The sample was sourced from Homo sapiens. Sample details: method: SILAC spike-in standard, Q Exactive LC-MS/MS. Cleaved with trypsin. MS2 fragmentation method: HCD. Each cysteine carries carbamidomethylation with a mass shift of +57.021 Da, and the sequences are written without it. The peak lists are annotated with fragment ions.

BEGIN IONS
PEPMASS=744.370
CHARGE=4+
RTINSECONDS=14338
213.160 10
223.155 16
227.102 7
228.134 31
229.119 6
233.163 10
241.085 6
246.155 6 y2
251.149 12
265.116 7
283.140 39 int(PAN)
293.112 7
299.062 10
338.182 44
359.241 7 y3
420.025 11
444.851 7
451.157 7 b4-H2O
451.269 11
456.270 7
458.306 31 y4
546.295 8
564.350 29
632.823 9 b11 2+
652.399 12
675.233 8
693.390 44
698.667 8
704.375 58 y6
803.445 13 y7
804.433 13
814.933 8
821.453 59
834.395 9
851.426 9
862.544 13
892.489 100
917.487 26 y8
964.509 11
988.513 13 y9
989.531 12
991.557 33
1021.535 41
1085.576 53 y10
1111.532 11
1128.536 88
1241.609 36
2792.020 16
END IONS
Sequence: GHNCPKPVLNFYEANFPANVMDVIAR isolated at M+1 (90%)
Modified residues: only the fixed ones
Calculated mass: 2972.4426 Da
Bonds covered: 9 of 25
Protein match: Probable ATP-dependent RNA helicase DDX5 (DDX5, P17844)
Location: 86-111
Taxon: Homo sapiens